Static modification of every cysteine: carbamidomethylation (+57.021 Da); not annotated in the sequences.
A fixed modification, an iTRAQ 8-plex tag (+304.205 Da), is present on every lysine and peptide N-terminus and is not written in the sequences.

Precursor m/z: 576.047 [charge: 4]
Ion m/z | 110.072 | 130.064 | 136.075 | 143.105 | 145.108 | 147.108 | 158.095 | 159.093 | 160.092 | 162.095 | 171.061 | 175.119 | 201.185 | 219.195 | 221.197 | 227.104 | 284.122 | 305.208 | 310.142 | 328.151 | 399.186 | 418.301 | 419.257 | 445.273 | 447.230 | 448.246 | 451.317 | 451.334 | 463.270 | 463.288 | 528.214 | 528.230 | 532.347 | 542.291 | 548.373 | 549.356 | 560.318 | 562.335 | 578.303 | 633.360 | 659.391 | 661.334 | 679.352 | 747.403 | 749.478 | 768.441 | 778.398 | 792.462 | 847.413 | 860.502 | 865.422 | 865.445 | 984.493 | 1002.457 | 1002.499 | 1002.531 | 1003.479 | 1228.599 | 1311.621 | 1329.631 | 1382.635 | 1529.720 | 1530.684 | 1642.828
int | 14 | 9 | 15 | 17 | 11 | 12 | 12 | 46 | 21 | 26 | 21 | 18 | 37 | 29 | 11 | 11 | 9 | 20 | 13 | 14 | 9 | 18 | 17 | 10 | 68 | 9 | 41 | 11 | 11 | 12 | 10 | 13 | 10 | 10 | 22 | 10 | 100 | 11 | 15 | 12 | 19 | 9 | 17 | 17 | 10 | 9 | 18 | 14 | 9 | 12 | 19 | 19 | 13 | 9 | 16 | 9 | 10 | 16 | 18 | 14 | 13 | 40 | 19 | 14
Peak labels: 175.119 is y1 | 447.230 is y4 | 560.318 is y5 | 659.391 is y6 | 463.288 is b2 | 778.398 is b4 | 865.445 is b5 | 1002.499 is b6 | 1228.599 is b8 | 1329.631 is b9 | 1529.720 is b11 | 1642.828 is b12 | 158.095 is y1-NH3 | 445.273 is b2-H2O | 847.413 is b5-H2O | 984.493 is b6-H2O | 1311.621 is b9-H2O | 227.104 is int PE | 310.142 is int PET-H2O | 328.151 is int PET | 399.186 is int PETA | 528.230 is int PETAE | 110.072 is imm(H) | 159.093 is imm(W)
Candidates: {"GTWESHPETAELVLSQGR": 0.99}
PTMs: only the fixed ones | Elemental formula: C93[13C]7H157N28[15N]O33 | Source protein: Guanine nucleotide-binding protein-like 1 (Gnl1, P36916) | Location: 528-545 | Precursor neutral mass: 2300.159 Da | Order not fixed by the main ion series: G1-T2, W3-E4, P7-E8, A10-E11, S15-G17

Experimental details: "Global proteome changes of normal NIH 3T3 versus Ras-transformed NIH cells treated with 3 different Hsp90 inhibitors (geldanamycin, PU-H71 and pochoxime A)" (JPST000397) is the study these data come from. In terms of species, the sample is from Mus musculus. An isogenic pair of normal and Ras-transformed NIH-3T3 mouse fibroblasts was used to test how three chemically different Hsp90 inhibitors (geldanamycin, PU-H71, pochoxime A) change the proteome, and whether transformed cells are more sensitive. Cells were treated at IC25 doses or with DMSO for 24 h, and the eight conditions were multiplexed with iTRAQ 8-plex in three biological experiments, each fractionated before LC-MS/MS. Proteins were proteolysed with trypsin. Mass spectrometer used: TripleTOF 5600.